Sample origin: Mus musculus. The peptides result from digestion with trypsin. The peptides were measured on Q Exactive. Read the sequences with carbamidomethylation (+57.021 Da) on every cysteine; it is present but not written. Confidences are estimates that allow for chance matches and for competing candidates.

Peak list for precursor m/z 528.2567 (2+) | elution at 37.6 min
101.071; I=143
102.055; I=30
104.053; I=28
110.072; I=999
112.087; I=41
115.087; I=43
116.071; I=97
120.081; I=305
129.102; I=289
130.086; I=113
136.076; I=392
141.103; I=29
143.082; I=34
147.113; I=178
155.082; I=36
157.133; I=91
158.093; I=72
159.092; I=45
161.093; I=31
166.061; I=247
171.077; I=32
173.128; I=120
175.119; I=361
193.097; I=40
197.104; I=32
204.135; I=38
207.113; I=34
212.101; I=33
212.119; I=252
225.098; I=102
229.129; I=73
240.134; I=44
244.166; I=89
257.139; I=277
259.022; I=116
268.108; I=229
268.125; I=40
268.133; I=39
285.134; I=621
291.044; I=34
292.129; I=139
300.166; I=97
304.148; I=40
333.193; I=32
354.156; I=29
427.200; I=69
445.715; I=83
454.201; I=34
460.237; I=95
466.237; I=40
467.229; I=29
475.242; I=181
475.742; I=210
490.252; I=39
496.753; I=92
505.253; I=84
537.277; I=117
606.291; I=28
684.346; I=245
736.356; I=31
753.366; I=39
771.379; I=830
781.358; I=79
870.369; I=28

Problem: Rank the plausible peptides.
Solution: FHSFGYAAR - 99%

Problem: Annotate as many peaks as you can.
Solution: 110.072 = immonium H, 112.087 = immonium R-NH3, 115.087 = internal AA-CO, 120.081 = immonium F, 136.076 = immonium Y, 143.082 = internal AA, 158.093 = y1-NH3, 175.119 = y1, 197.104 = internal HS-CO, 225.098 = internal HS, 229.129 = y2-NH3, 257.139 = a2, 285.134 = b2, 292.129 = internal SFG, 300.166 = y3-NH3, 354.156 = b3-H2O, 445.715 = y8-H2O(2+), 537.277 = y5, 684.346 = y6, 753.366 = y7-H2O, 771.379 = y7

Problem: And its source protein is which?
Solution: Heat shock 70 kDa protein 12A (Hspa12a, Q8K0U4), residues 111 to 119.

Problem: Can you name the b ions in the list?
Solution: b2.

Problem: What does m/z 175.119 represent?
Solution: Ion y1 is the peak at m/z 175.119: the last residue (R), charge 1+.

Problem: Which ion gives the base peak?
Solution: The ion at m/z 110.072 is immonium H, corresponding to the immonium ion of histidine.